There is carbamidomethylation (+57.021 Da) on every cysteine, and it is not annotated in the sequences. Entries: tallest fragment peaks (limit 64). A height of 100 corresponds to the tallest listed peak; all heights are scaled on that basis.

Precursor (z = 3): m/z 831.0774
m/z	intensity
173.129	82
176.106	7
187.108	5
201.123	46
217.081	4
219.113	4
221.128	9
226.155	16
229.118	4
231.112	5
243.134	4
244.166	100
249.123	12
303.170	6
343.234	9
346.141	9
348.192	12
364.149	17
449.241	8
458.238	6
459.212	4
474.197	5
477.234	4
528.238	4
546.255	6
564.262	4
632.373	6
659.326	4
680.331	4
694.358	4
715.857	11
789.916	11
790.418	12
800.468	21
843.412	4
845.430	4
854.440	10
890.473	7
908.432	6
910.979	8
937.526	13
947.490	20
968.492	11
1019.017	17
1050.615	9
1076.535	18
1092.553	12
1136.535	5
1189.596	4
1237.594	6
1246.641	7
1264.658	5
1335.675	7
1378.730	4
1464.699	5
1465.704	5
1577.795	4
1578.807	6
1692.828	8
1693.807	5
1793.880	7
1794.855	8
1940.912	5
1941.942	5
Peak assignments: y2 (244.166) | a2 (173.129) | b2 (201.123) | internal FTD (364.149) | y2-H2O (226.155) | b3 (348.192) | internal FTD-H2O (346.141) | y3 (343.234) | b4 (449.241) | b5-H2O (546.255) | y6 (632.373) | internal TDLE (459.212) | b5 (564.262) | internal LFTD (477.234) | y15 2+ (843.412)
Sequence: SLFTDLEAENDVLH(ox)CVAFAVPK
Estimated probability: 0.35
Other candidates: -
Observed mass: 2490.210 Da

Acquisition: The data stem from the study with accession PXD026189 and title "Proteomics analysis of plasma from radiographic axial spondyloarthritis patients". The analysed material came from Homo sapiens. Sample details: material: depleted plasma; time: baseline; treatment: none (pre-treatment); clinical group: axial spondyloarthritis, non-responder. The sample was digested using trypsin. Instrument used: Q Exactive HF.